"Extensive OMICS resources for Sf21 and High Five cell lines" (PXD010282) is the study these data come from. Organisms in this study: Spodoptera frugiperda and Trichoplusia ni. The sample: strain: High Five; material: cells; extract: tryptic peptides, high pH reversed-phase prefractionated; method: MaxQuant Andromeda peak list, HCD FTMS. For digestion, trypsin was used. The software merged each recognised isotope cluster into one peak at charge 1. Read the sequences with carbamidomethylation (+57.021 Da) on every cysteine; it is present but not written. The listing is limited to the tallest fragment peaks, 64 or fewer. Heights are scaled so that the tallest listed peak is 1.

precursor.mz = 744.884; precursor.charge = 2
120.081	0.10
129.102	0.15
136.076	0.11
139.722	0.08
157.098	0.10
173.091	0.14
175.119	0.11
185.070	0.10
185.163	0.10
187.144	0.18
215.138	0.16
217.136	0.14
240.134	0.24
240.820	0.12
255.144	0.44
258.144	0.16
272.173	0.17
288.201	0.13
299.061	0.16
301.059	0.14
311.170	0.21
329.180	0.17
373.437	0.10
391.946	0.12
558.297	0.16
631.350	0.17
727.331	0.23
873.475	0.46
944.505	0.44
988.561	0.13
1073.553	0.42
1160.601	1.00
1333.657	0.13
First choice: (carb)-LTASEAELSQQLR
Estimated confidence: probable, 85%
Competing matches: none found
Mods: carbamylation on the N-terminus; Elemental formula: C61H105N19O24; Intensity explained: 61%; Cleavages seen: 9 of 12; Organism: Trichoplusia ni; Neutral mass: 1487.753 Da; Residues the ladder does not order: E7-L8, S9-Q11
Matched peaks:
129.102  a1
157.098  b1
173.091  internal TA
175.119  y1
240.134  b2-H2O
258.144  b2
288.201  y2
311.170  b3-H2O
329.180  b3
631.350  y5
727.331  b7-H2O
873.475  y7
944.505  y8
1073.553  y9
1160.601  y10